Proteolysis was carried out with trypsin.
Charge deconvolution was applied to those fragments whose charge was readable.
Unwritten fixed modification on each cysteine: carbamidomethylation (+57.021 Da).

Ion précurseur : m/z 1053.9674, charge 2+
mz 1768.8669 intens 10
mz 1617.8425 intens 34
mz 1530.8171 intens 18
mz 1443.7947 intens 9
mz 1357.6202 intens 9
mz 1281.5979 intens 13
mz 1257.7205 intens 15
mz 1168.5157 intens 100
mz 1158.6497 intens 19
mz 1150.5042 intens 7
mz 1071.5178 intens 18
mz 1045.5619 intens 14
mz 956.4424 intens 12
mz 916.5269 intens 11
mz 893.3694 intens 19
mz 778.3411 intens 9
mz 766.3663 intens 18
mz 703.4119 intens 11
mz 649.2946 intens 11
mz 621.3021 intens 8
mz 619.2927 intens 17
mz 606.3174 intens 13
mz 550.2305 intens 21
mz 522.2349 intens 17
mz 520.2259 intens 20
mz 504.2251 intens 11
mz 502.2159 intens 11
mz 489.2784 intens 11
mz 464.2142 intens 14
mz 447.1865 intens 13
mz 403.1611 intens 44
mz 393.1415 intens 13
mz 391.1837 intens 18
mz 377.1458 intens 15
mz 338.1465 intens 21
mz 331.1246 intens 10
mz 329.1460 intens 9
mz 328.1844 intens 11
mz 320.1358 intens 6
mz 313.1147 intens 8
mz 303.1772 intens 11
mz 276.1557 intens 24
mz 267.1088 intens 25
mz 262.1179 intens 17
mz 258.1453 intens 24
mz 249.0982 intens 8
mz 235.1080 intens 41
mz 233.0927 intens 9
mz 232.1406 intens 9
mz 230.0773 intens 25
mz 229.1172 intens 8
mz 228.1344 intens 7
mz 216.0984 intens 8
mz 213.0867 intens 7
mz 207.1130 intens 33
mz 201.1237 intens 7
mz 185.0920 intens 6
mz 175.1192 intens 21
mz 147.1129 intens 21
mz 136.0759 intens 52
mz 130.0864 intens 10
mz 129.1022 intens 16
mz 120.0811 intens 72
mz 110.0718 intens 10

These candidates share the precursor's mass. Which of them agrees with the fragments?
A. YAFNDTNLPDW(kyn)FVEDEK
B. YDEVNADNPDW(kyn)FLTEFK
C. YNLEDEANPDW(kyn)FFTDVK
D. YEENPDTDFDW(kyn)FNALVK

A
Number of matched b and y ions: 10 for A, 1 for B, 3 for C and 1 for D.

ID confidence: 0.90
Fragment matches:
147.1129 → y1
276.1557 → y2
391.1837 → y3
520.2259 → y4
619.2927 → y5
766.3663 → y6
956.4424 → y7
1168.5157 → y9
1281.5979 → y10
235.1080 → b2
129.1022 → y1-H2O
130.0864 → y1-NH3
258.1453 → y2-H2O
502.2159 → y4-H2O
1150.5042 → y9-H2O
207.1130 → a2
185.0920 → int. PD-CO
201.1237 → int. VE-CO
213.0867 → int. PD
216.0984 → int. TN
228.1344 → int. NL
229.1172 → int. VE
230.0773 → int. ND
262.1179 → int. FN
313.1147 → int. NDT-H2O
331.1246 → int. NDT
338.1465 → int. W(kyn)F
377.1458 → int. FND
403.1611 → int. PDW(kyn)
550.2305 → int. PDW(kyn)F
649.2946 → int. PDW(kyn)FV
778.3411 → int. PDW(kyn)FVE
120.0811 → Imm-F
136.0759 → Imm-Y